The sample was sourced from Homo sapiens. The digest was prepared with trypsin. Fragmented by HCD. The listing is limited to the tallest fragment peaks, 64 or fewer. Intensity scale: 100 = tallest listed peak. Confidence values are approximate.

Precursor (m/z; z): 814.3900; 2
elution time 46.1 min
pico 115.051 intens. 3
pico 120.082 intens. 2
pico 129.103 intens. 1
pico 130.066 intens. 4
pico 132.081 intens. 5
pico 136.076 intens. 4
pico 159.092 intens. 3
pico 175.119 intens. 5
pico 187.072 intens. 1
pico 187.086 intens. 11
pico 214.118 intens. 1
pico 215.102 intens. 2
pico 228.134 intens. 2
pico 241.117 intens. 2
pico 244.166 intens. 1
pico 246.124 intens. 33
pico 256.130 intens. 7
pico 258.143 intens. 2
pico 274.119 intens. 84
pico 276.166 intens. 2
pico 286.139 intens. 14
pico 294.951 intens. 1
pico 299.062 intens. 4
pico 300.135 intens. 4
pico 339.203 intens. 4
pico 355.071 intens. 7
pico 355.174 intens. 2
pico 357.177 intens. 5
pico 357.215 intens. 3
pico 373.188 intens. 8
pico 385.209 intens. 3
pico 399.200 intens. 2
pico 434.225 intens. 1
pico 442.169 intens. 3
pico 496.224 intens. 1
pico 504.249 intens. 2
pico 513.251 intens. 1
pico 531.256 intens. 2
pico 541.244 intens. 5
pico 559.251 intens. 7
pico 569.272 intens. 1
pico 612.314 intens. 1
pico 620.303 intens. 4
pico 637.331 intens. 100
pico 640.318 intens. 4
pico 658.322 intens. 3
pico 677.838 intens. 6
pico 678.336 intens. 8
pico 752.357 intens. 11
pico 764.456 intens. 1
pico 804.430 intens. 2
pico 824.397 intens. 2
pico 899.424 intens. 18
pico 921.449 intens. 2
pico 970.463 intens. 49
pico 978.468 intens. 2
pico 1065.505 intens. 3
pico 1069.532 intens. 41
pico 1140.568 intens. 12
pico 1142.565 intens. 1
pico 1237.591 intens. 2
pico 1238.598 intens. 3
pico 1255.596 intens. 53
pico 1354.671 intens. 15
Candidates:
- SWVN[Deamidated]AVAFDPYTTR, 99%
PTMs: deamidation on N4
Matched intensity: 84%
Taxon: Homo sapiens
Stretches of unproven order: S1-W2, P10-T12
Assigned peaks: y5 at 637.331, b2 at 274.119, y11 at 1255.596, y8 at 970.463, y9 at 1069.532, a2 at 246.124, y7 at 899.424, y12 at 1354.671, VN[Deamidated]A internal at 286.139, y10 at 1140.568, y6 at 752.357, y12^2 13C at 678.336, b3 at 373.188, b5 at 559.251, y12^2 at 677.838, y1 at 175.119, b5-H2O at 541.244, N[Deamidated]AVA internal at 357.177, y5-NH3 at 620.303, imm(Y) at 136.076, VN[Deamidated]AV internal at 385.209, imm(W) at 159.092, b6 at 658.322, b3-H2O at 355.174, a5 at 531.256, imm(F) at 120.082, y11-H2O at 1237.591, VN[Deamidated] internal at 215.102, y2 at 276.166, N[Deamidated]A internal at 187.072